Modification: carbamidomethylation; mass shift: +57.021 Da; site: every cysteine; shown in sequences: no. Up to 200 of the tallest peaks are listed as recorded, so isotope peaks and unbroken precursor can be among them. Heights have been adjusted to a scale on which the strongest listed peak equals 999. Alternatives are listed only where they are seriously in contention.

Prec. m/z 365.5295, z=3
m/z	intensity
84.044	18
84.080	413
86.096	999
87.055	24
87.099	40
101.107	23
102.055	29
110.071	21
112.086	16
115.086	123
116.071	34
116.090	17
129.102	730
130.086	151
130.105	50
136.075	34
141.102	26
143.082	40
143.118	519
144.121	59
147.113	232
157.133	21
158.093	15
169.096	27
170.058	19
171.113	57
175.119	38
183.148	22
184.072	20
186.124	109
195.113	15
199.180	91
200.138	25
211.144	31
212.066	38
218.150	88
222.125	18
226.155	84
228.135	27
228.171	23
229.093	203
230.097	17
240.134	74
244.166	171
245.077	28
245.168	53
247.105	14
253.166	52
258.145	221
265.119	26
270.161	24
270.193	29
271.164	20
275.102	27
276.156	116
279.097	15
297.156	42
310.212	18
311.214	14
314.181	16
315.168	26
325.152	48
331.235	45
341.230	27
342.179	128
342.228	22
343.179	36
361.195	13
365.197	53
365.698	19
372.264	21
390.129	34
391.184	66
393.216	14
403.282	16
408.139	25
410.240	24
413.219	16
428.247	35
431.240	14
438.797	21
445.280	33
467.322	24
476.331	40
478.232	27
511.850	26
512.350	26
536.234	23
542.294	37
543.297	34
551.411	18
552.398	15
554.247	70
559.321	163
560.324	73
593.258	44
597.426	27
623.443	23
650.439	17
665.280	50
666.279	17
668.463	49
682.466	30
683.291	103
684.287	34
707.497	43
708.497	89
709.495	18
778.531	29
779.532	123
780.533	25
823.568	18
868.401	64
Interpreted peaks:
ion	m/z
immonium E-H2O	84.04
immonium K-NH3	84.08
immonium L/I	86.10
immonium L/I isotope	87.10
immonium K	101.11
immonium E	102.06
y1-H2O+	129.10
y1-NH3+	130.09
y1-H2O+ isotope	130.11
immonium Y	136.08
y1+	147.11
a2+	199.18
y2-H2O+	258.15
y2+	276.16
internal GKE-H2O	297.16
internal GKE	315.17
internal EYD-H2O	390.13
y3+	391.18
internal EYD	408.14
internal GKEY	478.23
y4-H2O+	536.23
y4+	554.25
y5-H2O+	665.28
y5-H2O+ isotope	666.28
y5+	683.29
y7+	868.40
Possible identities:
* LLGKEYDEK (secure)
Molecular formula: C49H79N11O17 | Monoisotopic mass: 1093.5655 Da | Backbone bonds with an ion: 6 of 8 | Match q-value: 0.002 | Protein match: Prohibitin (TGME49_233100, A0A125YWW4) | Residues: 115-123 | Measured neutral mass: 1093.567 Da | Residues whose order the peaks leave open: G3-K4

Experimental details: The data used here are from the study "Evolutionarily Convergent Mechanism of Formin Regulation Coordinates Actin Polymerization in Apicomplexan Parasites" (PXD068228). The origin of the sample is Toxoplasma gondii ME49. Proteins were cut into peptides with trypsin. Run on Orbitrap Eclipse.